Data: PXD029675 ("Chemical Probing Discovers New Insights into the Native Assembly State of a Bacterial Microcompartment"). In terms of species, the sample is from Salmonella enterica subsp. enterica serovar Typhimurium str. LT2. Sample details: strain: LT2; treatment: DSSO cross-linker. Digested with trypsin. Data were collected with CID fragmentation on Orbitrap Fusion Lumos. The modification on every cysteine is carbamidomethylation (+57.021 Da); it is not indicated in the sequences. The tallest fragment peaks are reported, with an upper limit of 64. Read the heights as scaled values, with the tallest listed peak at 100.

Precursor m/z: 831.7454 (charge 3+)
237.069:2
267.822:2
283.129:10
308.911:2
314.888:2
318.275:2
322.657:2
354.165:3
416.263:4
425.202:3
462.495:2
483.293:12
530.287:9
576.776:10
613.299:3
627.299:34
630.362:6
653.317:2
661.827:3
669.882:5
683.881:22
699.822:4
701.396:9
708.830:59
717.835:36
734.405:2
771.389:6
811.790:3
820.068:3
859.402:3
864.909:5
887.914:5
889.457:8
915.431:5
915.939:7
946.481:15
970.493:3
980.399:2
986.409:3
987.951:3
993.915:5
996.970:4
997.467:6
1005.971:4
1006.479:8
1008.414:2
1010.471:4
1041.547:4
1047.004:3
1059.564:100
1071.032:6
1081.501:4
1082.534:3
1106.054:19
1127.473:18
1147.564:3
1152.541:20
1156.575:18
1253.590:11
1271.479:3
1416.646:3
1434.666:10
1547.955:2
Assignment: ALQAVFAGMGLPPITDEEVEAATY
Assignment confidence: 0.90
Modified residues: none; Molecular formula: C112H173N25O37S; Measured neutral mass: 2492.214 Da; Termini: one end was not made by the enzyme
What each peak is: {"y2": 283.129, "y3": 354.165, "y4": 425.202, "b5": 483.293, "b6": 630.362, "y6": 653.317, "b7": 701.396, "b9": 889.457, "b10": 946.481, "y9-H2O": 1008.414, "b11-H2O": 1041.547, "b11": 1059.564, "y10": 1127.473, "y13-H2O": 1416.646, "y13": 1434.666}